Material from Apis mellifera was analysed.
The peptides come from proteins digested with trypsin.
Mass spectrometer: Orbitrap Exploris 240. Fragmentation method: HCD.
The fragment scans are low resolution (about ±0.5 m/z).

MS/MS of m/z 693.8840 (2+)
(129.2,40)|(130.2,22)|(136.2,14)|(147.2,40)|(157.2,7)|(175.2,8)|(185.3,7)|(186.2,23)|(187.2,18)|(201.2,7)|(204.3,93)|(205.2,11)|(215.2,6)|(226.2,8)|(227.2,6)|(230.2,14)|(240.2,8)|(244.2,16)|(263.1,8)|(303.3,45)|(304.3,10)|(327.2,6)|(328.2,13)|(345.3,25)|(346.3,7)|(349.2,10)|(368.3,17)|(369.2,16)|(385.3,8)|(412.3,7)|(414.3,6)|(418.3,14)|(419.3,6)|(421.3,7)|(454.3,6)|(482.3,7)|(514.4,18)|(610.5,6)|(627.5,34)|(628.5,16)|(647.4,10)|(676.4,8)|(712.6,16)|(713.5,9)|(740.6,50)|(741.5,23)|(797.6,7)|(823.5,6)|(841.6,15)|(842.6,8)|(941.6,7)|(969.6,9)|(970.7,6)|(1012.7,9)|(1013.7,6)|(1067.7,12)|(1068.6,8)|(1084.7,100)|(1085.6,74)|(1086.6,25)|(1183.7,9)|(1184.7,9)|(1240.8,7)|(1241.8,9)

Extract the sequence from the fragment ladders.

Precursor neutral mass is 1385.753 Da (m/z 693.8840, charge state 2+).

The y series is read from the C-terminus and starts from water plus a proton (19.018):
y1 147.2: +128.2 = K/Q
y2 204.3: +57.1 = G
y3 303.3: +99.0 = V
y4 418.3: +115.0 = D
y6 647.4: +229.1 = a gap that could be D + N, or K/Q + T
Going from the last y ion to the whole peptide (MH+): 739.4 = an unread stretch

Series: b; read from: N-terminus; start: a proton (1.007):
b 385.3: +384.3 = an unread stretch
b 514.4: +129.1 = E
b 627.5: +113.1 = L/I
b 740.6: +113.1 = L/I
b 841.6: +101.0 = T
b 969.6: +128.0 = K/Q
b 1084.7: +115.1 = D
b 1183.7: +99.0 = V
b 1240.8: +57.1 = G
Interval from the last b ion to the full peptide (MH+ less H2O): 128.0 = K/Q

These steps get as far as <384.3>ELLT(K/Q)DVG(K/Q), leaving the gaps open. Leu and Ile weigh the same, so both are written L.

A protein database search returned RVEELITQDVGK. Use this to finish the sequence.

The gap of 384.3 is RVE, calculated 384.212.
Peptide mass: 1385.751 Da (calculated).

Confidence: 0.99
Fragment matches: 129.2 (a1 or y1-H2O), 147.2 (y1), 186.2 (y2-H2O), 204.3 (y2), 303.3 (y3), 368.3 (b3-NH3), 385.3 (b3), 418.3 (y4), 421.3 (b7^2), 514.4 (b4), 610.5 (b5-NH3), 627.5 (b5), 628.5 (b5 13C), 647.4 (y6), 712.6 (a6), 740.6 (b6), 741.5 (b6 13C), 823.5 (b7-H2O), 841.6 (b7), 842.6 (b7 13C), 941.6 (a8), 969.6 (b8), 970.7 (b8 13C), 1067.7 (b9-NH3), 1068.6 (b9-NH3 13C), 1084.7 (b9), 1085.6 (b9 13C), 1183.7 (b10), 1240.8 (b11)